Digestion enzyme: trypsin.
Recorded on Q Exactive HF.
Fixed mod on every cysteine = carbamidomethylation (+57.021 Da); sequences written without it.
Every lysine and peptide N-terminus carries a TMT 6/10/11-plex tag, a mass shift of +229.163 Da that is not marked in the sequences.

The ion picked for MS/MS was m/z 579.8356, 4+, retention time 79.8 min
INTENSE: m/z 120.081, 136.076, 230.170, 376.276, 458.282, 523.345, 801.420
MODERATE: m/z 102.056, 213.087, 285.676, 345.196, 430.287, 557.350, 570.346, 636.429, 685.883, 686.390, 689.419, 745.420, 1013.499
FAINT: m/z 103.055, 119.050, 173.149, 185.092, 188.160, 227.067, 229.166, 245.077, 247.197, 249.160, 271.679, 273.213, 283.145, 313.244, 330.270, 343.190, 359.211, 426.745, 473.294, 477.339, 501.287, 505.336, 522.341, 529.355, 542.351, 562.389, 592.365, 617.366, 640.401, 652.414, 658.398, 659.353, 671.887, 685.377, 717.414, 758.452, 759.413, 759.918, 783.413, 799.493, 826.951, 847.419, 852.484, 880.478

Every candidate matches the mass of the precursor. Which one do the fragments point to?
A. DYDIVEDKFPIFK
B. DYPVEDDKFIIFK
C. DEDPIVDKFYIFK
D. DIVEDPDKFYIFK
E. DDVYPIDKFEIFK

D

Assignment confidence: 0.99
Peak labels:
102.056,imm. E
120.081,imm. F
136.076,imm. Y
185.092,int DP-CO
213.087,int DP
227.067,int ED-H2O
230.170,tag ion
245.077,int ED
345.196,b1
376.276,y1
430.287,a2
458.282,b2
473.294,int DK
505.336,y2-H2O
523.345,y2
529.355,a3
557.350,b3
570.346,int PDK
636.429,y3
652.414,y6++
658.398,a4
685.377,int DPDK
685.883,b8++
686.390,b4
717.414,int PDKF
758.452,y8++
759.413,b9++
759.918,b9++ isotope
783.413,b5-H2O
799.493,y4
801.420,b5
880.478,int PDKFY
1013.499,b7